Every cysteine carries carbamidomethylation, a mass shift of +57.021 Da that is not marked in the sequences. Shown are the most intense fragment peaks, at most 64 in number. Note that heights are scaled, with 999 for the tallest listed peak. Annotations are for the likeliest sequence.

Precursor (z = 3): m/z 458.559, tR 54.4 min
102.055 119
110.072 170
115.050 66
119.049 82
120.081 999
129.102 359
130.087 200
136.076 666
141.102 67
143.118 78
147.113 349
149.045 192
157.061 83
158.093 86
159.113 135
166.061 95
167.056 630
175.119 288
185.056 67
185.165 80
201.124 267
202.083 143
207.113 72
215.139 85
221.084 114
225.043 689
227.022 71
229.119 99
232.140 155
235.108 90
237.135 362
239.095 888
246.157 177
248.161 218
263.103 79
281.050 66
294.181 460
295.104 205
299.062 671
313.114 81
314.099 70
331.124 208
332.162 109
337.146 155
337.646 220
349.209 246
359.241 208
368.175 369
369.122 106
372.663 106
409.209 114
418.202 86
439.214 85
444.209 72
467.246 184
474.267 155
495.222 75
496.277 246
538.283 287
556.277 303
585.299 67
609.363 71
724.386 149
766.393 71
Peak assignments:
147.113	y1
294.181	y2
409.209	y3
556.277	y4
202.083	b2
331.124	b3
444.209	b4
129.102	y1-18
130.087	y1-17
185.056	b2-17
313.114	b3-18
314.099	b3-17
102.055	imm E
120.081	imm F
First choice: SNELSTSVFDFK
ID confidence: 0.99
Alternatives: none close
Formula: C61H92N14O22
Intensity explained: 26%
Bonds covered: 7 of 11
Observed mass: 1372.655 Da
Stretches of unproven order: S1-N2, S5-V8
Probably co-isolated: VHMVAIDIFTTK (3+, m/z 458.92): b2 237.135, y2 248.161, y3 349.209, b3 368.175, b4 467.246, y4 496.277, b5 538.283, y5 609.363, y6 724.386, b7 766.393

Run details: The digesting enzyme was trypsin. The method of fragmentation was HCD.